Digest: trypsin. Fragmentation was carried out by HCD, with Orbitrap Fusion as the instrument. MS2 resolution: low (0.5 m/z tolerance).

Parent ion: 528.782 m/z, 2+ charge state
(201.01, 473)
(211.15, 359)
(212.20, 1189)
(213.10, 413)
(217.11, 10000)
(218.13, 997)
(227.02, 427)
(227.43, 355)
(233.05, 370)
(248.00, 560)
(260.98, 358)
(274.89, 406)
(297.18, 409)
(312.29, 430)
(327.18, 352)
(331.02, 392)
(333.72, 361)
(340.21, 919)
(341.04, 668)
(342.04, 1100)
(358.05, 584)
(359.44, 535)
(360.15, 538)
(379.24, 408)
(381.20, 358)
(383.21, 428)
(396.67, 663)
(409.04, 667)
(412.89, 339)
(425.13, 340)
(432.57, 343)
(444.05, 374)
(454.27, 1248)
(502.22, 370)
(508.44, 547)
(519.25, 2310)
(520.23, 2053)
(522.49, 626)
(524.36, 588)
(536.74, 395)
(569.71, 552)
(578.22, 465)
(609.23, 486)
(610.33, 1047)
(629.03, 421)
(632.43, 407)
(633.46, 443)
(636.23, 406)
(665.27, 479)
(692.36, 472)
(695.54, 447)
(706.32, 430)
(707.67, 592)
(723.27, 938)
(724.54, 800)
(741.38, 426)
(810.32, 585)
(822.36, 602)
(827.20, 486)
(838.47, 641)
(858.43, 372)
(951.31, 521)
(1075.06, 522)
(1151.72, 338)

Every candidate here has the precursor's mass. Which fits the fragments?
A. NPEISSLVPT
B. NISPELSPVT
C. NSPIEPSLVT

A, that is, NPEISSLVPT. Matches (b and y ions) = 5 for A, 2 for B and 1 for C.

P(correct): 0.98
Assigned peaks:
  217.11 y2
  454.27 b4
  212.20 b2
  610.33 b6-H2O
  723.27 b7-H2O
  724.54 b7-NH3
  822.36 b8-H2O
  524.36 b5-NH3
  741.38 b7